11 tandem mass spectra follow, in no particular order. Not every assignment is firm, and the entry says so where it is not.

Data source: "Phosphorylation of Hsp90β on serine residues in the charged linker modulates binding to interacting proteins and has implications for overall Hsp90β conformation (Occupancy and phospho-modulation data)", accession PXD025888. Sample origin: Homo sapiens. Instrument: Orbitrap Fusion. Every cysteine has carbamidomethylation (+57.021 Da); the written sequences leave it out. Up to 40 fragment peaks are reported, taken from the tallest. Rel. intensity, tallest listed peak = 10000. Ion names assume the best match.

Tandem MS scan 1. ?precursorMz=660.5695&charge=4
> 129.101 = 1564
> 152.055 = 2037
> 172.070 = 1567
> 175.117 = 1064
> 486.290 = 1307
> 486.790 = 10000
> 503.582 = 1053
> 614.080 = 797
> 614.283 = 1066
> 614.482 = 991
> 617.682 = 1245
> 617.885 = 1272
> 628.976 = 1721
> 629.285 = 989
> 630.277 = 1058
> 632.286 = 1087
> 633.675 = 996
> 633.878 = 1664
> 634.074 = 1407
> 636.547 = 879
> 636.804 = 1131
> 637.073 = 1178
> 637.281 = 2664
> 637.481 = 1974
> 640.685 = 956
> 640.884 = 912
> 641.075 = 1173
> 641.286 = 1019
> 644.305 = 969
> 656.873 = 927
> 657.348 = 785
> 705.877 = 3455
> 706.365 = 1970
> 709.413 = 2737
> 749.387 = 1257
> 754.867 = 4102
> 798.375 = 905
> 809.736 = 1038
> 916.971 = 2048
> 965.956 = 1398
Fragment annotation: -
Candidate peptides: no reliable match

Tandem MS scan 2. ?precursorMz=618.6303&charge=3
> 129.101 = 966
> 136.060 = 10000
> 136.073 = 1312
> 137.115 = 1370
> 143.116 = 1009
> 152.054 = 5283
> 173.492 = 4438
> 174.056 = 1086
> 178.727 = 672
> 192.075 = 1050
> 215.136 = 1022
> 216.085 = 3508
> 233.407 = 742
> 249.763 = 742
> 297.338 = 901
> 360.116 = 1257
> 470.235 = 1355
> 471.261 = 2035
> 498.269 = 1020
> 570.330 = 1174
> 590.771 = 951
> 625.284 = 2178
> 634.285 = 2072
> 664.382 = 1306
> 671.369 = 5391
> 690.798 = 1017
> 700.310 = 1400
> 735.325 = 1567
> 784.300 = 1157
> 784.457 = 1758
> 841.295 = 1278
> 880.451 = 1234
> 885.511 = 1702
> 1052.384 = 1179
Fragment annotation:
471.261 y5
570.330 y6 +V
671.369 y7 +T
784.457 y8 +L
885.511 y9 +T
784.300 b6
841.295 b7 +G
137.115 y1-H2O
498.269 y10-H2O(2+)
470.235 b4-H3PO4
1052.384 b9-H2O
634.285 b11-NH3(2+)
Candidate peptides:
  R[Label:13C(6)15N(4)]SS[Phospho]FSEGQTLTVTSGAK[Label:13C(6)15N(2)], probability 0.45
  R[Label:13C(6)15N(4)]S[Phospho]SFSEGQTLTVTSGAK[Label:13C(6)15N(2)], probability 0.40
  R[Label:13C(6)15N(4)]SSFS[Phospho]EGQTLTVTSGAK[Label:13C(6)15N(2)], probability 0.10
Localization is not certain.
Organism: Homo sapiens

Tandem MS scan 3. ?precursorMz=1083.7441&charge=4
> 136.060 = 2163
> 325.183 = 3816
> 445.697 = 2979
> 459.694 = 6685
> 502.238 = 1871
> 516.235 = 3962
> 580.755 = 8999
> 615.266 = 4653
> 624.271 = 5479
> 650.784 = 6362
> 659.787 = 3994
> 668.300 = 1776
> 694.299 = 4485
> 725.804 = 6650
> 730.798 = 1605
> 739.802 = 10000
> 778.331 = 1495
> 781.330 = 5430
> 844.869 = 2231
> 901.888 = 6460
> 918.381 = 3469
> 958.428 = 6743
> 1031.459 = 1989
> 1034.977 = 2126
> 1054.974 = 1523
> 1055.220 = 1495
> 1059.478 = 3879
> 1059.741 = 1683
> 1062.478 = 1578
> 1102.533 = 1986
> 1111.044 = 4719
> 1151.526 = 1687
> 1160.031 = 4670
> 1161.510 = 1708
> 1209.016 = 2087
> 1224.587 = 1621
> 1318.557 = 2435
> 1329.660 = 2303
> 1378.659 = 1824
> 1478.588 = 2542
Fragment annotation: -
Candidate peptides: unknown

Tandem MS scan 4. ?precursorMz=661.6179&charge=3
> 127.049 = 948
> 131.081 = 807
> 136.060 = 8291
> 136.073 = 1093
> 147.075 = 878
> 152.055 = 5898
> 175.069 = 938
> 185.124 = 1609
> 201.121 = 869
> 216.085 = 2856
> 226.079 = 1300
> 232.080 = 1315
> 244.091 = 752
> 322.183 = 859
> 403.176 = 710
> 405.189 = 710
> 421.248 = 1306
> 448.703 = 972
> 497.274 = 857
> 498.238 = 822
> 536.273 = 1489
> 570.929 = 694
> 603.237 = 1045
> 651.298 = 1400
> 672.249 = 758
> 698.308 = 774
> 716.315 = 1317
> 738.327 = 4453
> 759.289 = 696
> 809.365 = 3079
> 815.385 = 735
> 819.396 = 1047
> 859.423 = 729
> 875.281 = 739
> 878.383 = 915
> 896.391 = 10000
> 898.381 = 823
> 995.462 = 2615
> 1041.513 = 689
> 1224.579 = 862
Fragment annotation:
185.124 y1 +R[Label:13C(6)15N(4)]
322.183 y2 +H
421.248 y3 +V
536.273 y4 +D
651.298 y5 +D
738.327 y6 +S
809.365 y7 +A
405.189 y7(2+)
896.391 y8 +S
448.703 y8(2+)
995.462 y9 +V
498.238 y9(2+)
175.069 b2 +SS
875.281 b8
878.383 y8-H2O
244.091 b3-H3PO4
147.075 a2
201.121 SI internal
403.176 SSID internal
Candidate peptides:
  SSS[Phospho]MSSIDLVSASDDVHR[Label:13C(6)15N(4)], probability 0.35
  SSSMS[Phospho]SIDLVSASDDVHR[Label:13C(6)15N(4)], probability 0.30
  SSSMSS[Phospho]IDLVSASDDVHR[Label:13C(6)15N(4)], probability 0.25
Localization is not certain.
Organism: Homo sapiens

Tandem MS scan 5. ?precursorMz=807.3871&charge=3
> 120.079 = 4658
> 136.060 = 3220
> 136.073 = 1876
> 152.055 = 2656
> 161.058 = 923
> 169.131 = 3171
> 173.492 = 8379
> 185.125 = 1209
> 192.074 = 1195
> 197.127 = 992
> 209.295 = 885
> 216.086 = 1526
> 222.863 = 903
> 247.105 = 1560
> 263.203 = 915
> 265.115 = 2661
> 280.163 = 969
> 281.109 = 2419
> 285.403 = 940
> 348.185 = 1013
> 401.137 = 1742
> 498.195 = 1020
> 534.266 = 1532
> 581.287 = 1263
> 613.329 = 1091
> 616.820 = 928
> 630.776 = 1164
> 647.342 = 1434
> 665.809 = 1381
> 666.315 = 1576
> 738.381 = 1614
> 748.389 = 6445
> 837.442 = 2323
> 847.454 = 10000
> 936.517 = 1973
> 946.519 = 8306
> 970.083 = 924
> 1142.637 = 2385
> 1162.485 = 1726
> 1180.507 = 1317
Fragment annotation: -
Candidate peptides: no reliable match

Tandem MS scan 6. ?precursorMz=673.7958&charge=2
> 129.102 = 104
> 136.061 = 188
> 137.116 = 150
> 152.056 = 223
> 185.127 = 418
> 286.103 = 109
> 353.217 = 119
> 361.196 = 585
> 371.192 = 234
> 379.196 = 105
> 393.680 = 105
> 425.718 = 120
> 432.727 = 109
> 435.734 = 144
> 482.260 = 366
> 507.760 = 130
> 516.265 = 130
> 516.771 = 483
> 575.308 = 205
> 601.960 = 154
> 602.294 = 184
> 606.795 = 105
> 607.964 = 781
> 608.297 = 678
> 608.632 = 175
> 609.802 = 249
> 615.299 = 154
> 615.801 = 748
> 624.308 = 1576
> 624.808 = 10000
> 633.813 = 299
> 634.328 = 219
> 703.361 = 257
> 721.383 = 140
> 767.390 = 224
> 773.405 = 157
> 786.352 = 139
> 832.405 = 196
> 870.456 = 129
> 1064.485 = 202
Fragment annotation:
185.127 y1 +R[Label:13C(6)15N(4)]
371.192 y3 +GE
721.383 y6 +SPR[Label:13C(6)15N(4)]
361.196 y6(2+)
425.718 y7(2+) +E
482.260 y8(2+) +L
516.771 y9-H3PO4(2+)
286.103 b3-H3PO4
1064.485 b10-H3PO4
624.808 precursor-H3PO4(2+)
Candidate peptides:
  SES[Phospho]LESPR[Label:13C(6)15N(4)]GER[Label:13C(6)15N(4)], probability 0.95
Mass error: -0.6 ppm; Explained intensity: 61%; Organism: Homo sapiens; Order not fixed by the main ion series: S1-S3, S6-R8, G9-E10

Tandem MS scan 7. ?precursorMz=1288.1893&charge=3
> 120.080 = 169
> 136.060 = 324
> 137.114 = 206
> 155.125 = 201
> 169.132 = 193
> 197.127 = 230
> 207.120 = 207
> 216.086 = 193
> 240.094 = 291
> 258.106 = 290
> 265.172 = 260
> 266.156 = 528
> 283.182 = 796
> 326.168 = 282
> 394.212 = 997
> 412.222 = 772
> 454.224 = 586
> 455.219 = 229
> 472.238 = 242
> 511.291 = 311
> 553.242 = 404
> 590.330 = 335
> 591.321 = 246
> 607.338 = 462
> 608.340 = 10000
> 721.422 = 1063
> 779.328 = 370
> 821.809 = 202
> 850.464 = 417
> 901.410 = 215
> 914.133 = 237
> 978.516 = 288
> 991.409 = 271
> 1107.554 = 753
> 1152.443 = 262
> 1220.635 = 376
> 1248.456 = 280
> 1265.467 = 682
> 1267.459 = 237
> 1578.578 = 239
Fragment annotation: -
Candidate peptides: unassigned

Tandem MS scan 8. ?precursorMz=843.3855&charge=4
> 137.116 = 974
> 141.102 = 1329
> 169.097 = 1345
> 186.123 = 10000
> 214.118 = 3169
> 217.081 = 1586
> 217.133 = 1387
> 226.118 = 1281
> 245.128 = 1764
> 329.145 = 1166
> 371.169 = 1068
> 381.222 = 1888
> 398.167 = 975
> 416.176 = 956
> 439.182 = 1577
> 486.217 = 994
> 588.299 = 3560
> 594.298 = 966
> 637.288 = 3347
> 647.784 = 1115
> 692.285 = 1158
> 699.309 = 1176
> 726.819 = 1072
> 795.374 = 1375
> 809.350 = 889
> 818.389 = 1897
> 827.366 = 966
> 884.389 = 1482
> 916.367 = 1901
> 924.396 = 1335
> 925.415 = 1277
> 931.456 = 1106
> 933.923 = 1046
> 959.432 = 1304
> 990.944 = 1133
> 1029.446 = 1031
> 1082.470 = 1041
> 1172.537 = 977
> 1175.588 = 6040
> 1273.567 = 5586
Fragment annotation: -
Candidate peptides: no peptide assigned

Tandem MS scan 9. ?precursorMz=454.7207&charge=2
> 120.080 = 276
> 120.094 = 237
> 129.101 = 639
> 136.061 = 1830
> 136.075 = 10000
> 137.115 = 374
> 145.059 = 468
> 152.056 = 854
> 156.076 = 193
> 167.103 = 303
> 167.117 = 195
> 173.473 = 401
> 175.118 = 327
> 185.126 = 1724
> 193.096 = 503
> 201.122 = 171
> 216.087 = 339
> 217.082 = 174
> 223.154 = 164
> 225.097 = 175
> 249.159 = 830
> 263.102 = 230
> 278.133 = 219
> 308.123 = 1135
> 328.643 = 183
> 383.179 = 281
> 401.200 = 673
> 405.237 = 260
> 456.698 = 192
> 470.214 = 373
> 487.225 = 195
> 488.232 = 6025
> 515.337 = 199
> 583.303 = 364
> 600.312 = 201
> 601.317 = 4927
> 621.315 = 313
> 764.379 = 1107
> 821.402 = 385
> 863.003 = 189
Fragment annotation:
185.126 y1 +R[Label:13C(6)15N(4)]
401.200 y3 +SE
488.232 y4 +S
601.317 y5 +L
764.379 y6 +Y
821.402 y7 +G
145.059 b2 +SG
308.123 b3 +Y
167.117 y1-H2O
583.303 y5-H2O
201.122 LS internal
217.082 SE internal
136.075 Imm-Y
Candidate peptides:
  SGYLSSER[Label:13C(6)15N(4)], probability 0.99
Mass error: -0.7 ppm; Explained intensity: 73%; Organism: Homo sapiens; Order not fixed by the main ion series: S6-E7

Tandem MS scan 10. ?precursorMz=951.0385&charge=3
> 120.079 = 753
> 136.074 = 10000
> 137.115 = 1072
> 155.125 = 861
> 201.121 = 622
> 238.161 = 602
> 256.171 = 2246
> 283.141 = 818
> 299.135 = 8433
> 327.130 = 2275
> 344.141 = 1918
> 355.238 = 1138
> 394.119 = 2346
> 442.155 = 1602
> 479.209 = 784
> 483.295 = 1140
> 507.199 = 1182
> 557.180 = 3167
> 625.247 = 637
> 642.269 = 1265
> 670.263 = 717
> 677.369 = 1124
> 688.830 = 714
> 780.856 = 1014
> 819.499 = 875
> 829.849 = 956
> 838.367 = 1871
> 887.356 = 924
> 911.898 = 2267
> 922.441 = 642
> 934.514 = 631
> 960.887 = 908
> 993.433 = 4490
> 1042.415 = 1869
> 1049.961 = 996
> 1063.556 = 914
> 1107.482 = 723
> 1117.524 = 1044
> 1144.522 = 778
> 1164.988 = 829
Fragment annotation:
155.125 y1 +K[Label:13C(6)15N(2)]
256.171 y2 +T
355.238 y3 +V
483.295 y4 +Q
819.499 y7 +R[Label:13C(6)15N(4)]AV
327.130 b2 +YY
442.155 b3 +D
557.180 b4 +D
670.263 b5 +I
137.115 y1-H2O
238.161 y2-H2O
688.830 y12-H3PO4(2+)
829.849 y14-H3PO4(2+)
887.356 y15-H3PO4(2+)
960.887 y16-H3PO4(2+)
1042.415 y17-H3PO4(2+)
299.135 a2
642.269 a5
201.121 VT internal
344.141 DDI internal
394.119 YDD internal
507.199 YDDI internal
136.074 Imm-Y
Candidate peptides:
  YYDDIYFDS[Phospho]DS[Phospho]EDEDR[Label:13C(6)15N(4)]AVQVTK[Label:13C(6)15N(2)], probability 0.99
Mass error: -0.6 ppm; Explained intensity: 70%; Organism: Homo sapiens; Order not fixed by the main ion series: Y6-D15, R16-V18

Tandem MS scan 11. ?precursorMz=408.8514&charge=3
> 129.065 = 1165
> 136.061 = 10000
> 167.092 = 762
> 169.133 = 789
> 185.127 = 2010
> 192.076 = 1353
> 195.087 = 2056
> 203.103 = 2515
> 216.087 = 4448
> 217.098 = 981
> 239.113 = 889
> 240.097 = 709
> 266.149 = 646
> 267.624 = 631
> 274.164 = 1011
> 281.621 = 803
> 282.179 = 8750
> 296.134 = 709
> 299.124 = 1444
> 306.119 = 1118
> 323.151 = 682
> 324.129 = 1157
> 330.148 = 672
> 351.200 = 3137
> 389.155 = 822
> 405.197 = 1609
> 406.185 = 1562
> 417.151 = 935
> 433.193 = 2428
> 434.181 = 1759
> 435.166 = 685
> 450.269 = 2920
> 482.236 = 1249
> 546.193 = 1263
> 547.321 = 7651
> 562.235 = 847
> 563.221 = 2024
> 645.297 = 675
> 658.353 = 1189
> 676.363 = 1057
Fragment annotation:
185.127 y1 +R[Label:13C(6)15N(4)]
282.179 y2 +P
645.297 y5 +PVS[Phospho]
323.151 y5(2+)
351.200 y3-H3PO4
216.087 y3-H2O(2+)
450.269 y4-H3PO4
547.321 y5-H3PO4
274.164 y5-H3PO4(2+)
676.363 y6-H3PO4
239.113 b2-H2O
240.097 b2-NH3
296.134 b3-H2O
433.193 b4-H2O
434.181 b4-NH3
217.098 b4-H2O(2+)
562.235 b5-H2O
563.221 b5-NH3
281.621 b5-H2O(2+)
330.148 b6-H2O(2+)
167.092 GH-CO internal
195.087 GH internal
306.119 GHE-H2O internal
324.129 GHE internal
Candidate peptides:
  QQGHEPVS[Phospho]PR[Label:13C(6)15N(4)], probability 0.99
Mass error: +0.0 ppm; Explained intensity: 64%; Organism: Homo sapiens; Order not fixed by the main ion series: Q1-E5, P6-S8